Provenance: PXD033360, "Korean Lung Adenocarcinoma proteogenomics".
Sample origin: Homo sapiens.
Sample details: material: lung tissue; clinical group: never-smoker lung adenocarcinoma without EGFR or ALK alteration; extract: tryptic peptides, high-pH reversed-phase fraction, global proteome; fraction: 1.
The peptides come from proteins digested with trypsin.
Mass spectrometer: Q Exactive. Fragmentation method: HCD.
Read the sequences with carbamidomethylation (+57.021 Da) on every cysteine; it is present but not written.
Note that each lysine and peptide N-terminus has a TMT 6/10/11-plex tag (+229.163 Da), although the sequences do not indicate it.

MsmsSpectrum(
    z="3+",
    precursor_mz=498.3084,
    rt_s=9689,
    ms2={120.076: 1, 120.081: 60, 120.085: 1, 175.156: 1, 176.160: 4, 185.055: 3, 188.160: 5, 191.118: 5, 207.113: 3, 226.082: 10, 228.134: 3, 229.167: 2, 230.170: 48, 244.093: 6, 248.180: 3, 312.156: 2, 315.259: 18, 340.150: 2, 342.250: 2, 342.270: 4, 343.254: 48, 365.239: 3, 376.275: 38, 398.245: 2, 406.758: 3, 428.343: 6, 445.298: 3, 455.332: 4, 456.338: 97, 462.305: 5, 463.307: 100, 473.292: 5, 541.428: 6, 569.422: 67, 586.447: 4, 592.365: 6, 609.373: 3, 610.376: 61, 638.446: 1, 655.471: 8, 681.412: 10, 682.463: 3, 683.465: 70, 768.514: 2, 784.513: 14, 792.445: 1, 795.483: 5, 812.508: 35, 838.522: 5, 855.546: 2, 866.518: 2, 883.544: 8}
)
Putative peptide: ILLNEAFSK 99%
Mods: only the fixed ones
Monoisotopic mass: 1491.9067 Da
Intensity explained: 90%
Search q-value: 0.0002
Protein match: Calpain-8 (CAPN8, A6NHC0)
Location: 558-566
Organism: Homo sapiens
Observed mass: 1491.903 Da
Peaks accounted for: y2 at 463.307; b2 at 456.338; b4 at 683.465; b3 at 569.422; y3 at 610.376; imm. F at 120.081; intact tag at 230.170; b1 at 343.254; y1 at 376.275; b5 at 812.508; a1 at 315.259; a5 at 784.513; int(NE-H2O) at 226.082; y4 at 681.412; a4 at 655.471; b6 at 883.544; y3-H2O at 592.365; int(NE) at 244.093; a2 at 428.343; a3 at 541.428; b5-NH3 at 795.483; y2-H2O at 445.298; int(LN) at 228.134; a6 at 855.546; b6-NH3 at 866.518; y5-H2O at 792.445